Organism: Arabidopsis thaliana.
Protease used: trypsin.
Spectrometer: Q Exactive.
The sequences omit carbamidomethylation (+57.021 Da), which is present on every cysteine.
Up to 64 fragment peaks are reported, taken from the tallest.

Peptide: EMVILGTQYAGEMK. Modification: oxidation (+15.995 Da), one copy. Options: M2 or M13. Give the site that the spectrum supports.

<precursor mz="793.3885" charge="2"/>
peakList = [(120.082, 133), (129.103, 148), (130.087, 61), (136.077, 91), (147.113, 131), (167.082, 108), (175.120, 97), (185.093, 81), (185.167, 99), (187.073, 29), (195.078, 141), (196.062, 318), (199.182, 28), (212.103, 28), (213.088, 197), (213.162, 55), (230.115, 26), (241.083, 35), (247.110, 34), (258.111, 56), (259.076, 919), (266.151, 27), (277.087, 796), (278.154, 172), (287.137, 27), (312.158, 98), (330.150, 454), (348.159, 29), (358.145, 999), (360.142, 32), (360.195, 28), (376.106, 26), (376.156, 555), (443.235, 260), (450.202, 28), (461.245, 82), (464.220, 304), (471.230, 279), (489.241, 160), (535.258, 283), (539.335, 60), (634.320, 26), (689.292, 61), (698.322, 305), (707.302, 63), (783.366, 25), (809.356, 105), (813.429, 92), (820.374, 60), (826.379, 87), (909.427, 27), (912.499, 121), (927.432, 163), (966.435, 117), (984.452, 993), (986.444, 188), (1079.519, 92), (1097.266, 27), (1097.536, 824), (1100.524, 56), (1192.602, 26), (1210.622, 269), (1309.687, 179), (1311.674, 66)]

The modification is located at M2, i.e. EM[+15.9949]VILGTQYAGEMK. b2 at 277.087, y9 at 984.452 and y10 at 1097.536: consistent with M2, not with M13.

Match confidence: 99%
Explained peaks: 129.103 is y1-H2O, 130.087 is y1-NH3, 136.077 is imm Y, 147.113 is y1, 185.167 is internal VI-CO, 187.073 is internal GE, 212.103 is internal TQ-H2O, 213.088 is b2-CH4SO, 213.162 is internal VI, 230.115 is internal TQ, 258.111 is internal AGE, 259.076 is b2-H2O, 277.087 is b2, 278.154 is y2, 287.137 is internal GTQ, 312.158 is b3-CH4SO, 348.159 is a3, 358.145 is b3-H2O, 360.195 is internal M[+15.9949]VI, 376.156 is b3, 450.202 is internal GTQY, 461.245 is a4, 464.220 is y4, 471.230 is b4-H2O, 489.241 is b4, 535.258 is y5, 698.322 is y6, 809.356 is y7-NH3, 826.379 is y7, 909.427 is y8-H2O, 927.432 is y8, 966.435 is y9-H2O, 984.452 is y9, 1079.519 is y10-H2O, 1097.536 is y10, 1192.602 is y11-H2O, 1210.622 is y11, 1309.687 is y12